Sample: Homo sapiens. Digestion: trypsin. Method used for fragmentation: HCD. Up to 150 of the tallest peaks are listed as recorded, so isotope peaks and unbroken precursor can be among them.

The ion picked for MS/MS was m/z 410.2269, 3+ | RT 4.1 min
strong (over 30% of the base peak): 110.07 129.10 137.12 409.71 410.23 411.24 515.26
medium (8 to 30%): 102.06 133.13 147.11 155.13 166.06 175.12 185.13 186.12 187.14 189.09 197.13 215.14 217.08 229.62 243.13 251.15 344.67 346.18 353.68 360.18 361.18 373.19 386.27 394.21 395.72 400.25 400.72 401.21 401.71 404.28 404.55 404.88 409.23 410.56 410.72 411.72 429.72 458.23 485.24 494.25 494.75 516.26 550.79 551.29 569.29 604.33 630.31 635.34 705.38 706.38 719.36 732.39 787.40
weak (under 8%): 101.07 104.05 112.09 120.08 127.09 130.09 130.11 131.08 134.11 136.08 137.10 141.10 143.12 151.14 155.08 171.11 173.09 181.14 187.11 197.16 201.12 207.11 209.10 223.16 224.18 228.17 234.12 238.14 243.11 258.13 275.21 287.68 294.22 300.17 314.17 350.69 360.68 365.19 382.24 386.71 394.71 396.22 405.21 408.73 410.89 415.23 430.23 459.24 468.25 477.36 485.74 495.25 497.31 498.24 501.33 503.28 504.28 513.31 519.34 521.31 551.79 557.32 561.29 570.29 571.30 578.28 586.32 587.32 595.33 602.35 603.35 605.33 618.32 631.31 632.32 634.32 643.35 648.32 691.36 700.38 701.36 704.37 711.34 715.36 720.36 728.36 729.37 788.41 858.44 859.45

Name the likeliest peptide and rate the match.
KLEASGKGPGER [secure]

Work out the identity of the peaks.
y1 +R: 175.12
y3 +GE: 361.18
y4 +P: 458.23
y4++: 229.62
y5 +G: 515.26
y5++: 258.13
y6 +K: 643.35
y7 +G: 700.38
y7++: 350.69
y8 +S: 787.40
y8++: 394.21
y9 +A: 858.44
y9++: 429.72
y10++ +E: 494.25
y11++ +L: 550.79
b6: 586.32
y10-H2O++: 485.24
b2-H2O: 224.18
b6-NH3: 569.29
prec-NH3+++: 404.55
prec+++: 410.23
immonium E: 102.06
immonium R-NH3: 112.09
y8++ isotope: 394.71
prec-NH3+++ isotope: 404.88
prec+++ isotope: 410.56
prec+++ 2nd isotope: 410.89
y9++ isotope: 430.23
y4 isotope: 459.24
y10-H2O++ isotope: 485.74
y10++ isotope: 494.75
y10++ 2nd isotope: 495.25
y5 isotope: 516.26
y11++ isotope: 551.29
y11++ 2nd isotope: 551.79
b6-NH3 isotope: 570.29
b6-NH3 2nd isotope: 571.30
y8 isotope: 788.41
y9 isotope: 859.45